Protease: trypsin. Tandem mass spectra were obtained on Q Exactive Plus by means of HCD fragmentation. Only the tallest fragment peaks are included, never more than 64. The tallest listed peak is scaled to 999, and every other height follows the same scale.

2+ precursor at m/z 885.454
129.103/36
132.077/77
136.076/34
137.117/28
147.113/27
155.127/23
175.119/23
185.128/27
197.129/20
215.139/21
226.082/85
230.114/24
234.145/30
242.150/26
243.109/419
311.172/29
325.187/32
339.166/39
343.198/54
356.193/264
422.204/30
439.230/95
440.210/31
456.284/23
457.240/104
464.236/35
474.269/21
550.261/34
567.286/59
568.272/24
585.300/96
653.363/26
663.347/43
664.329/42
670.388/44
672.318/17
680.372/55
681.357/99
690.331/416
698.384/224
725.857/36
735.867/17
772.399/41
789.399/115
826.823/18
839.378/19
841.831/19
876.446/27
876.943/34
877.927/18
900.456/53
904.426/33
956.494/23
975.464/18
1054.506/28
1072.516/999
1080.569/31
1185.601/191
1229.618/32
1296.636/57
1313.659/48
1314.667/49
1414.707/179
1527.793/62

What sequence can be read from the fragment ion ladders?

The precursor m/z of 885.454 at charge 2+ translates to a neutral mass of 1768.893 Da.

y series, C-terminal end first, starting from the mass of water plus a proton (19.018):
y1 147.113: +128.095 = K
y2 234.145: +87.032 = S
y4 464.236: +230.091 = a gap, perhaps E + T, or M + V
y6 690.331: +226.095 = a gap, perhaps E + P
y7 789.399: +99.068 = V
y8 904.426: +115.027 = D
y9 975.464: +71.038 = A
y10 1072.516: +97.052 = P
y11 1185.601: +113.085 = L/I
y12 1313.659: +128.058 = Q
y13 1414.707: +101.048 = T
y14 1527.793: +113.086 = L/I
Between the last y ion and the whole peptide (MH+): 242.11 = a gap, perhaps E + L/I, or N + Q

b ions: N-terminus first, starting mass one proton (1.007):
b2 243.109: +242.102 = a gap, perhaps N + Q
b3 356.193: +113.084 = L/I
b4 457.240: +101.047 = T
b5 585.300: +128.060 = Q
b6 698.384: +113.084 = L/I
b? 1080.569: +382.185 = an unassigned stretch

That gives [gap 242.102]LTQLPADV[gap 226.095][gap 230.091]SK; these steps do not settle the rest. Each L may be isoleucine.

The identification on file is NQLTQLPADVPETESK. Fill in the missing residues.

NQ accounts for the 242.102 gap (calc. 242.102).
PE accounts for the 226.095 gap (calc. 226.095).
TE accounts for the 230.091 gap (calc. 230.090).
The peptide's calculated mass is 1768.884 Da.

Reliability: very high, 99%
Marked peaks:
  129.103 y1-H2O
  147.113 y1
  197.129 internal VP
  215.139 internal LT
  226.082 b2-NH3
  230.114 internal TQ
  234.145 y2
  242.150 internal QL
  243.109 b2
  325.187 internal QLT-H2O
  339.166 b3-NH3
  343.198 internal QLT
  356.193 b3
  439.230 b4-H2O
  440.210 b4-NH3
  456.284 internal LTQL
  457.240 b4
  464.236 y4
  567.286 b5-H2O
  568.272 b5-NH3
  585.300 b5
  670.388 a6
  672.318 y6-H2O
  680.372 b6-H2O
  681.357 b6-NH3
  690.331 y6
  698.384 b6
  789.399 y7
  876.446 parent-H2O++
  876.943 parent-NH3++
  904.426 y8
  975.464 y9
  1054.506 y10-H2O
  1072.516 y10
  1080.569 b10
  1185.601 y11
  1296.636 y12-NH3
  1313.659 y12
  1314.667 y12 isotope
  1414.707 y13
  1527.793 y14